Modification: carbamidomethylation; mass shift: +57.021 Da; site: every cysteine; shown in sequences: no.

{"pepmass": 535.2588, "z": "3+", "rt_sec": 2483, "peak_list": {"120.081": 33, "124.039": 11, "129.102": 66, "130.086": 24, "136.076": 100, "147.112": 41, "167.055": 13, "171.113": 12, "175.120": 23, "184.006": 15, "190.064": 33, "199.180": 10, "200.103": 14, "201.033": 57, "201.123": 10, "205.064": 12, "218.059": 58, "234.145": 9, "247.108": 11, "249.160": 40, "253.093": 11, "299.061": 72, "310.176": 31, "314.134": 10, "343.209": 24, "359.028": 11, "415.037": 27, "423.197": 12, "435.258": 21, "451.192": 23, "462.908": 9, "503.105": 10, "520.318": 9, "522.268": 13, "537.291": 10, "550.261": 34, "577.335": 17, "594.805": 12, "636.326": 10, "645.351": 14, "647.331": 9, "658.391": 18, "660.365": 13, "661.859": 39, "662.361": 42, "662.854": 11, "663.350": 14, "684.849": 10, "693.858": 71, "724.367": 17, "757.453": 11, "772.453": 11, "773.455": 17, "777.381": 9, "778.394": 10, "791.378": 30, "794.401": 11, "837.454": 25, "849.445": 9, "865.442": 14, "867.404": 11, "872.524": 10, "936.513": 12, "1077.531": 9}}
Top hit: GCPTDHVIM(+15.99)GPLYK, very strong, 99%
Modified residues: oxidation on M9; Formula: C70H110N18O21S2; Monoisotopic mass: 1602.7534 Da; Precursor mass error: +0.7 ppm; Cleavages seen: 10 of 13; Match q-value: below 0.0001; Organism: Nasonia vitripennis; Order not shown by the fragments: G1-C2, P3-T4, P11-L12
Assignments:
147.112,y1
310.176,y2
520.318,y4
577.335,y5
724.367,y6
837.454,y7
936.513,y8
537.291,y9++
594.805,y10++
693.858,y12++
462.908,y12+++
218.059,b2
129.102,y1-H2O
130.086,y1-NH3
773.455,y7-CH4SO
872.524,y8-CH4SO
636.326,y11-H2O++
661.859,y12-CH4SO++
684.849,y12-H2O++
190.064,a2
314.134,PTD internal
451.192,PTDH internal
550.261,PTDHV internal
136.076,Y immonium
662.361,y12-CH4SO++ 13C

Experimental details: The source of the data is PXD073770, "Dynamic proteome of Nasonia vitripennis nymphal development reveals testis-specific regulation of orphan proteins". Sample organism: Nasonia vitripennis. Peptides were generated by digestion with trypsin. Instrument | Q Exactive HF.